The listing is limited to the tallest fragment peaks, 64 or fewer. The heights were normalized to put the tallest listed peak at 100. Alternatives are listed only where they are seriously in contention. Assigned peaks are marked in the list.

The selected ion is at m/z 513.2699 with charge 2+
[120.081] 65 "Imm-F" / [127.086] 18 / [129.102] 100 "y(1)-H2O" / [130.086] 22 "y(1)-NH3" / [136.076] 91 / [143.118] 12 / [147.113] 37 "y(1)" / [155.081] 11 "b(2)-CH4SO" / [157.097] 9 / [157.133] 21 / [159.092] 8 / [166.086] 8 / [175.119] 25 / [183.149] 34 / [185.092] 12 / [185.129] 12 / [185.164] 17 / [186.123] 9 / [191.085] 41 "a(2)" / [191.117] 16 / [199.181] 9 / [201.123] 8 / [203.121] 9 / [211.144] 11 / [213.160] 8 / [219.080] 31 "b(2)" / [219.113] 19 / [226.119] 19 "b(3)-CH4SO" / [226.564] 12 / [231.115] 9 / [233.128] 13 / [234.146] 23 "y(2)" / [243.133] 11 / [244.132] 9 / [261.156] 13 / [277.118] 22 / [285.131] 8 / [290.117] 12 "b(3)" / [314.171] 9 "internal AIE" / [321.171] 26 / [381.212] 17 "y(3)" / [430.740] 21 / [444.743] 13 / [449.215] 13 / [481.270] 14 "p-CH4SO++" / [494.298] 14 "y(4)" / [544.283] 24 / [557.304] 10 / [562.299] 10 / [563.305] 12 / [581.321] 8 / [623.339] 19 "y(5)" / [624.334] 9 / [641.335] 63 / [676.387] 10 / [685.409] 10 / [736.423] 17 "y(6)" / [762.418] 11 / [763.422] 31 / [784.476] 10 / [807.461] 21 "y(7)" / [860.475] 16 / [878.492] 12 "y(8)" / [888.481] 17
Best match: M[Oxidation]AAIELFSK, 0.99
Molecular formula: C46H76N10O14S
Precursor mass error: -1.0 ppm
Matched intensity: 39%
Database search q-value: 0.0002
Protein: Transcriptional regulator (Ferpe_0635, H9UB71)
Position in protein: 37-45
Taxon: Fervidobacterium pennivorans
Neutral mass: 1024.525 Da
Residues whose order the peaks leave open: none

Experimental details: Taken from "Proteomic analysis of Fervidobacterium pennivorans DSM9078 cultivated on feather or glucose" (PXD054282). Biological source: Fervidobacterium pennivorans DSM 9078. Digest: trypsin. Spectra from Orbitrap Exploris 480.